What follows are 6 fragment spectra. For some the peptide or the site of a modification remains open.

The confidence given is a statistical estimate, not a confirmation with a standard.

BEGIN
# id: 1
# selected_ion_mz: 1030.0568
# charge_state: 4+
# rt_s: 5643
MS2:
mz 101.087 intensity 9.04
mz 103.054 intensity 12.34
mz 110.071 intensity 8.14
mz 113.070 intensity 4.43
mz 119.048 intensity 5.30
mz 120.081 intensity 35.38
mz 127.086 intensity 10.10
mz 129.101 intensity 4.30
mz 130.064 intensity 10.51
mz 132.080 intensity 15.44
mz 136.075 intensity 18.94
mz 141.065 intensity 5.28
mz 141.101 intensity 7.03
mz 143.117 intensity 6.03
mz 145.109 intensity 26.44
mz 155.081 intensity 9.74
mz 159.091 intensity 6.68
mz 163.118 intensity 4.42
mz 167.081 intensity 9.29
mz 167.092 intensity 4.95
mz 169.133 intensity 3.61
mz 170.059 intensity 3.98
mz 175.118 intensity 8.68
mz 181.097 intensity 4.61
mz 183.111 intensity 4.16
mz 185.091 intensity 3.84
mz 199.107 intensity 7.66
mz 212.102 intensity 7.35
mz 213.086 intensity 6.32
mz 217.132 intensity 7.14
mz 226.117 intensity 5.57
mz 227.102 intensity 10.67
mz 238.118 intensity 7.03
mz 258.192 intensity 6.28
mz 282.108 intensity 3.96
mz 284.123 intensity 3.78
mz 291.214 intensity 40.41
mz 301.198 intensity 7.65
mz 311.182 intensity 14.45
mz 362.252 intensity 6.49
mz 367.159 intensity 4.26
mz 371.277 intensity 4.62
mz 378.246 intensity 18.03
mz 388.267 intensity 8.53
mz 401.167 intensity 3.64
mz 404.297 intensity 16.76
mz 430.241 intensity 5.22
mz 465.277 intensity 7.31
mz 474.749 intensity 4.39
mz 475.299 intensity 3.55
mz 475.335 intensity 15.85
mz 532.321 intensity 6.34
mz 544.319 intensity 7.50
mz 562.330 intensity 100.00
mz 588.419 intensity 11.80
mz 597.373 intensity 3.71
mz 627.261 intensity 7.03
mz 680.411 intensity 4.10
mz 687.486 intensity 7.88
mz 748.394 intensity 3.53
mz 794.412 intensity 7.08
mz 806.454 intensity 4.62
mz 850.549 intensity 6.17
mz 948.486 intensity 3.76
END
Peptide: (itraq4)-LLPETPSDPFAIWQITDRDYK(itraq4)PQVGVIADPSSK(itraq4) picked at isotope +1
Confidence: fairly high
Elemental formula: C180[13C]9H295N44[15N]3O55
Monoisotopic mass: 4115.1945 Da
Neutral mass: 4116.198 Da (M+1 peak)
Explained peaks: 291.214 [y1]; 378.246 [y2]; 465.277 [y3]; 562.330 [y4]; 748.394 [y6]; 258.192 [b1]; 371.277 [b2]; 597.373 [b4]; 544.319 [y4-H2O]; 680.411 [b5-H2O]; 284.123 [int. ADP]; 401.167 [int. TPSD]; 627.261 [int. PETPSD]; 120.081 [F immonium]; 136.075 [Y immonium]; 159.091 [W immonium]; 145.109 [cleaved tag]

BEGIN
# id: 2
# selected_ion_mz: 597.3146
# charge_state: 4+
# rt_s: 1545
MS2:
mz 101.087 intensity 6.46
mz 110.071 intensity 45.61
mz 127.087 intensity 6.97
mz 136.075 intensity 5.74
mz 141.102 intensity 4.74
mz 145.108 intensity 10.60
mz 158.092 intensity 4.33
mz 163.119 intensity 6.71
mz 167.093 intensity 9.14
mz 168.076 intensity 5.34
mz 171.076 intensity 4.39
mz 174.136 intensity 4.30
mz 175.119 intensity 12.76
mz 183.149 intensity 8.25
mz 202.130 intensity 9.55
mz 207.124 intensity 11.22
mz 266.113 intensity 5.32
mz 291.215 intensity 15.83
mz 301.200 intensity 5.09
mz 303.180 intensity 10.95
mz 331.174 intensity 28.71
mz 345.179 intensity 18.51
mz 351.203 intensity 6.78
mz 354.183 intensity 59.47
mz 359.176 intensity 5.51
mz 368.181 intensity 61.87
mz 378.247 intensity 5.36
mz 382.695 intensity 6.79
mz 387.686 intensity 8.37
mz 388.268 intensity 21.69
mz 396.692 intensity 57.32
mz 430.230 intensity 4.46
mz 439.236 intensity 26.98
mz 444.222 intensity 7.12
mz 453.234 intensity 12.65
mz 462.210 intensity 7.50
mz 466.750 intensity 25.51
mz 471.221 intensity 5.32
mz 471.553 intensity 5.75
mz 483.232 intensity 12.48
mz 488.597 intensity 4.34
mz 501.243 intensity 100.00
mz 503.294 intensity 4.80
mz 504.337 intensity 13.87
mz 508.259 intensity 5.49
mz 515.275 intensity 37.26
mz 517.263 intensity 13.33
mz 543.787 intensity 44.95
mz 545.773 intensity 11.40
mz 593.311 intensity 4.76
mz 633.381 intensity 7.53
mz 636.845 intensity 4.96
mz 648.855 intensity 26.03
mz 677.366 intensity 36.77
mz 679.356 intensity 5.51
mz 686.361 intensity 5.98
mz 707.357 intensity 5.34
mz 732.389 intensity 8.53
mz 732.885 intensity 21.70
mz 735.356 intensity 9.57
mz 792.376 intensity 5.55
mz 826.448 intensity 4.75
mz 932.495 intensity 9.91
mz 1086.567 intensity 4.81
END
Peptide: (itraq4)-GEP(ox)GPHGIQGPIGPP(ox)GEEGK(itraq4)R
Confidence: medium
Neutral mass: 2385.229 Da
Explained peaks: 175.119 [y1]; 504.337 [y3]; 633.381 [y4]; 932.495 [y7]; 466.750 [y7++]; 515.275 [y8++]; 1086.567 [y9]; 543.787 [y9++]; 648.855 [y11++]; 677.366 [y12++]; 826.448 [y15++]; 202.130 [b1]; 331.174 [b2]; 444.222 [b3]; 501.243 [b4]; 735.356 [b6]; 368.181 [b6++]; 792.376 [b7]; 396.692 [b7++]; 453.234 [b8++]; 517.263 [b9++]; 545.773 [b10++]; 679.356 [b13++]; 158.092 [y1-NH3]; 732.389 [y13-H2O++]; 732.885 [y13-NH3++]; 483.232 [b4-H2O]; 359.176 [b6-H2O++]; 387.686 [b7-H2O++]; 508.259 [b9-H2O++]; 174.136 [a1]; 303.180 [a2]; 707.357 [a6]; 171.076 [int. P(ox)G]; 462.210 [int. P(ox)GPHG]; 110.071 [H immonium]; 145.108 [cleaved tag]

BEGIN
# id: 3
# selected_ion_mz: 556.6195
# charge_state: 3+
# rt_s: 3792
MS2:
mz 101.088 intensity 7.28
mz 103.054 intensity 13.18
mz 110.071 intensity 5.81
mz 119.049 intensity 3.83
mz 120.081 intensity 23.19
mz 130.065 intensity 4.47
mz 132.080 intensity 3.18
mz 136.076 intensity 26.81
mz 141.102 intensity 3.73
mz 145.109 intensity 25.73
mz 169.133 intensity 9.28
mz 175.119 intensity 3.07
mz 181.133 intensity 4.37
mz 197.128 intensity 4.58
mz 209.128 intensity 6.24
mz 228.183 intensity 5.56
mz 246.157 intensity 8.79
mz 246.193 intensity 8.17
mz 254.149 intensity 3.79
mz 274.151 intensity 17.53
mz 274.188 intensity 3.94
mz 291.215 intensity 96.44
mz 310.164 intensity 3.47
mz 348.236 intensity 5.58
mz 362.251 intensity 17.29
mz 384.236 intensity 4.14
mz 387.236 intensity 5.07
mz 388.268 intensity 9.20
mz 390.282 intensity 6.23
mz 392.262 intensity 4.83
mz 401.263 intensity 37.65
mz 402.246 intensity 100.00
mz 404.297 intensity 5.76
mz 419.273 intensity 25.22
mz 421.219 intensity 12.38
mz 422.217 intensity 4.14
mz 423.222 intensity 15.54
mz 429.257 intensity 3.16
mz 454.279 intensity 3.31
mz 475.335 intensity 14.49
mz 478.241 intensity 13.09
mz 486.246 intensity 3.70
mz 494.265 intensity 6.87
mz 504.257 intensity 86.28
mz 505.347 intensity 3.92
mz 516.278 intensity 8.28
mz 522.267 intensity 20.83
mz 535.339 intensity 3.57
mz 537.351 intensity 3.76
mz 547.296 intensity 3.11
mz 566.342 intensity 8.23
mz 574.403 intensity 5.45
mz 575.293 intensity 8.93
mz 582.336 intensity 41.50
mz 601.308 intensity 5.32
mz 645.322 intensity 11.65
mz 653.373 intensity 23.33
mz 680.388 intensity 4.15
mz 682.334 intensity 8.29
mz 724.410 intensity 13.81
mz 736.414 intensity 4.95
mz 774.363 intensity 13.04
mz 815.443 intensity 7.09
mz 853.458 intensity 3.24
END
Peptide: (itraq4)-ELEEEVN(deam)NFQK(itraq4)
Confidence: low
Runners-up: (itraq4)-ELEEEVNNFQK(itraq4) picked at isotope +1 - very low
The extra dalton could be deamidation or an isotope peak.
Neutral mass: 1666.837 Da
Explained peaks for the leading candidate: 291.215 [y1]; 419.273 [y2]; 566.342 [y3]; 680.388 [y4]; 274.151 [b1]; 387.236 [b2]; 516.278 [b3]; 645.322 [b4]; 774.363 [b5]; 274.188 [y1-NH3]; 401.263 [y2-H2O]; 402.246 [y2-NH3]; 246.157 [a1]; 120.081 [F immonium]; 145.109 [cleaved tag]

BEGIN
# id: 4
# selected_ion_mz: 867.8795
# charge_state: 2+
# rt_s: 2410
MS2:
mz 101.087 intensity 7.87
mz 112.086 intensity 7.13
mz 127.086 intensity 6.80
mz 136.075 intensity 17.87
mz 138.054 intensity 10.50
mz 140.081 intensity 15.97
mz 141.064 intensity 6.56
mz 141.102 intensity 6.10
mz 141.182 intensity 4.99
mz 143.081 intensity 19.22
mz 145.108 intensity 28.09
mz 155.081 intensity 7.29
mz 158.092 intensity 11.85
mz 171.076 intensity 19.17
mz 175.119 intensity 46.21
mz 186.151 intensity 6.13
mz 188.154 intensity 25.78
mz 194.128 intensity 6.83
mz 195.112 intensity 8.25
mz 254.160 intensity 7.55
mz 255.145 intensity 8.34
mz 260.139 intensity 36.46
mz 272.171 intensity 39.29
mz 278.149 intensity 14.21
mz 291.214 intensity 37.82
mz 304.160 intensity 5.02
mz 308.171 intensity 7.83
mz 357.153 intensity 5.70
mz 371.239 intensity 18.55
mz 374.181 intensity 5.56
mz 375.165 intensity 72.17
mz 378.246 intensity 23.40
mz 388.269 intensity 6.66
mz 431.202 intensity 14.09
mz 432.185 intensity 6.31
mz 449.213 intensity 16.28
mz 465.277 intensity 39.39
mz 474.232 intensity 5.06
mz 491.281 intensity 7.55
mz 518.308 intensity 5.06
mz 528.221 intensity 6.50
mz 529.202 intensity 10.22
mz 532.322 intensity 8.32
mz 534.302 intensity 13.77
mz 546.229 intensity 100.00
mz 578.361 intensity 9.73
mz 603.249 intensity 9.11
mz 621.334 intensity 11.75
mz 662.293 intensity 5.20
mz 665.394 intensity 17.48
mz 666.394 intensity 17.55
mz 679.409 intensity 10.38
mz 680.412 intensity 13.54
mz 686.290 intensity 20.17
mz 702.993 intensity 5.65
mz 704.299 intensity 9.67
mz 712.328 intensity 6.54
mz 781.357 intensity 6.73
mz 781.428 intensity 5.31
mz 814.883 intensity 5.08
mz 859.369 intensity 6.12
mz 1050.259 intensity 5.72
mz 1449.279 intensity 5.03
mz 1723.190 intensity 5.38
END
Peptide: (itraq4)-DNGN(deam)GTYSC(cam)SYVPR
Confidence: low
Runners-up: (itraq4)-DN(deam)GNGTYSC(cam)SYVPR - low
Too few site-determining ions to place the modification firmly.
Neutral mass: 1733.744 Da
Explained peaks for the leading candidate: 175.119 [y1]; 272.171 [y2]; 371.239 [y3]; 534.302 [y4]; 621.334 [y5]; 781.357 [y6]; 260.139 [b1]; 374.181 [b2]; 431.202 [b3]; 546.229 [b4]; 603.249 [b5]; 704.299 [b6]; 158.092 [y1-NH3]; 254.160 [y2-H2O]; 255.145 [y2-NH3]; 357.153 [b2-NH3]; 528.221 [b4-H2O]; 529.202 [b4-NH3]; 686.290 [b6-H2O]; 859.369 [precursor-NH3++]; 112.086 [R-NH3 immonium]; 136.075 [Y immonium]; 145.108 [cleaved tag]

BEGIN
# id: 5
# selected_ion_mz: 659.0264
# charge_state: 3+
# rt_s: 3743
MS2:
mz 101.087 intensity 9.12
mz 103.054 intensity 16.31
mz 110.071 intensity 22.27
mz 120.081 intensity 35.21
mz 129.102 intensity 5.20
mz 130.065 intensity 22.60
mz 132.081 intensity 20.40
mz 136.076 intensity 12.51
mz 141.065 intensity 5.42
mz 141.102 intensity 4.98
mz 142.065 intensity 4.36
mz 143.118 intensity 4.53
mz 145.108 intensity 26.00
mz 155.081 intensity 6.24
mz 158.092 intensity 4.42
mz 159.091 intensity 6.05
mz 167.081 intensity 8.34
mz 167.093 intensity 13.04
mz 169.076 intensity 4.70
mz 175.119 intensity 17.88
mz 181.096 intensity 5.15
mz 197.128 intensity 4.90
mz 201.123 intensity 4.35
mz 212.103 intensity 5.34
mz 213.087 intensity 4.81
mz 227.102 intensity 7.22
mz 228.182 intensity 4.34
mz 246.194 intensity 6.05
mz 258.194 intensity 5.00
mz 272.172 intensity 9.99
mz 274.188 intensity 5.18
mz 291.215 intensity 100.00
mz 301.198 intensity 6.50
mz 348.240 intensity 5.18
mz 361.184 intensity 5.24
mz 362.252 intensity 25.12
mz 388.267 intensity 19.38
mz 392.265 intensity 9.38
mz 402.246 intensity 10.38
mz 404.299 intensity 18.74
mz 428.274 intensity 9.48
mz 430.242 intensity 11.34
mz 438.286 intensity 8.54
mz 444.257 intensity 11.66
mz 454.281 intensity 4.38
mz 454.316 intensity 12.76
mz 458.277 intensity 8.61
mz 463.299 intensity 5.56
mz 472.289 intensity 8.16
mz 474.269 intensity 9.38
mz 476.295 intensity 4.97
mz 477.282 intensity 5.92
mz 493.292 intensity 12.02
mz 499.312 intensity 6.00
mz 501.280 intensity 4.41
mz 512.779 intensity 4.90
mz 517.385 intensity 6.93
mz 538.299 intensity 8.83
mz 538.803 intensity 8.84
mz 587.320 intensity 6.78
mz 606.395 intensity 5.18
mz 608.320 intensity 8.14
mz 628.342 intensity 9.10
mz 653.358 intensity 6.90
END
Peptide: (itraq4)-ALEEALEAK(itraq4)EELE(cam)R
Confidence: low
Neutral mass: 1974.057 Da
Explained peaks: 175.119 [y1]; 361.184 [y2]; 181.096 [y2++]; 474.269 [y3]; 538.299 [y7++]; 458.277 [b3]; 587.320 [b4]; 158.092 [y1-NH3]; 653.358 [precursor-NH3+++]; 145.108 [cleaved tag]; 538.803 [y7++ 13C]

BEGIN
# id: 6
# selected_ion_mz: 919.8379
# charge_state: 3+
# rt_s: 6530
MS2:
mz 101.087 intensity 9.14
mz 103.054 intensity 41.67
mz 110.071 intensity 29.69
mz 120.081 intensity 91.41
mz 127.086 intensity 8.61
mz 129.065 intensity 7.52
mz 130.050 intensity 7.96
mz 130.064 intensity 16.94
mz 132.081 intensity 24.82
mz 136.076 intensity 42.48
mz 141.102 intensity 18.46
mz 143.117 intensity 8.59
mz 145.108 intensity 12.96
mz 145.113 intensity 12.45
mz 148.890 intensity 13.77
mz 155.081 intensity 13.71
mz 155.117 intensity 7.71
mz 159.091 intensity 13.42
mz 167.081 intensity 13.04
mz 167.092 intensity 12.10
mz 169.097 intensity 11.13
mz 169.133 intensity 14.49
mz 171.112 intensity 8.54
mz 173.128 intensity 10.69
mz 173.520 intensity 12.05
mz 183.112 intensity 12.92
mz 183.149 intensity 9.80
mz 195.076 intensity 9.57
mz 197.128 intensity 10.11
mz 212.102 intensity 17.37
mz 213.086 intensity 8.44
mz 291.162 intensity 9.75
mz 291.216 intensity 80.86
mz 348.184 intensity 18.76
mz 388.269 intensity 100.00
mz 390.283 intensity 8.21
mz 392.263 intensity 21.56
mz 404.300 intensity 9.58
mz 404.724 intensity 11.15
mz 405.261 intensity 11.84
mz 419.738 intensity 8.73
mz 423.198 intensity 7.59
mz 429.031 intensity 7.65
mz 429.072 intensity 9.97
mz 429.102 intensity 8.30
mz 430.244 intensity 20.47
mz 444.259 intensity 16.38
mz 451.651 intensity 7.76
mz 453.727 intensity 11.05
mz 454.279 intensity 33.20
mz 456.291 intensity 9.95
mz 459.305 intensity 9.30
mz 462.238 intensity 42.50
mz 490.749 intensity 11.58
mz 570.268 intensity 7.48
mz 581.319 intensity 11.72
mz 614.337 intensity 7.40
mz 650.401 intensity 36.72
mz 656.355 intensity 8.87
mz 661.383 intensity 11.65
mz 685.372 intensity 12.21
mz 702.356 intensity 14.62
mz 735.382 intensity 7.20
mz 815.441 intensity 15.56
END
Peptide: (itraq4)-LFNHLSAVSESIQALGWVAMAPK(itraq4)
Confidence: very low
Neutral mass: 2756.492 Da
Explained peaks: 291.216 [y1]; 388.269 [y2]; 459.305 [y3]; 661.383 [y5]; 405.261 [b2]; 656.355 [b4]; 419.738 [b6-H2O++]; 110.071 [H immonium]; 120.081 [F immonium]; 159.091 [W immonium]; 145.108 [cleaved tag]

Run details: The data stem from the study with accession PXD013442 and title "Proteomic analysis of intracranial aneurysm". Taxonomy: Homo sapiens. Sample details: material: brain vessel tissue; groups in itraq mix: control and three intracranial aneurysm subgroups (pooled). Proteins were digested with trypsin. Instrument and fragmentation method: LTQ Orbitrap, HCD.